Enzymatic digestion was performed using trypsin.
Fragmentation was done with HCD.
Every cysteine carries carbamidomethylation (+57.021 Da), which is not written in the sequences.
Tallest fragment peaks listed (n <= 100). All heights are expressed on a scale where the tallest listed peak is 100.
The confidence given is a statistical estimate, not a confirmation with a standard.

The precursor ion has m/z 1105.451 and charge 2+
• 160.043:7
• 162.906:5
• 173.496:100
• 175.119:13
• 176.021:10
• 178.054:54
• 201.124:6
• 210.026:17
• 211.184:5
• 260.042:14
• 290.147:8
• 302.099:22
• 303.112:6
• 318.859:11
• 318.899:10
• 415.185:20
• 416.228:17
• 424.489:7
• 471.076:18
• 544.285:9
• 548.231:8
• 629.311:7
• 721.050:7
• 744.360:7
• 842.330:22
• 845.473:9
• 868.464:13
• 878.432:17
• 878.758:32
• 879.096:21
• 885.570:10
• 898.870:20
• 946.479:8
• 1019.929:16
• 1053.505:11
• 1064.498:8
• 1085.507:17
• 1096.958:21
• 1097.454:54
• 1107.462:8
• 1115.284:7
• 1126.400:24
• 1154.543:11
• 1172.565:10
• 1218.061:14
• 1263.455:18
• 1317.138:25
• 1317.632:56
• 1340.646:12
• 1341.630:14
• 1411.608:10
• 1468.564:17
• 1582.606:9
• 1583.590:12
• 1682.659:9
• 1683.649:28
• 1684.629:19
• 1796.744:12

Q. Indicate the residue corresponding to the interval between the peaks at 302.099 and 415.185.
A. Measured gap 113.086 versus residue mass 113.084: a match to leucine or isoleucine (L/I).

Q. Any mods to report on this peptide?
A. No modification to report.

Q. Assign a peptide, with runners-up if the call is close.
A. GDEIITNGFHSCESDEEDR
Confidence in the match: near certain, 99%
Also possible: none found

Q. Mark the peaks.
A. 175.119 is y1 | 290.147 is y2 | 302.099 is b3 | 415.185 is b4 | 548.231 is y4 | 629.311 is b6 | 1096.958 is prec-NH3 2+ | 1097.454 is prec-NH3 2+ M+1 | 1126.400 is y9 | 1263.455 is y10 | 1682.659 is y14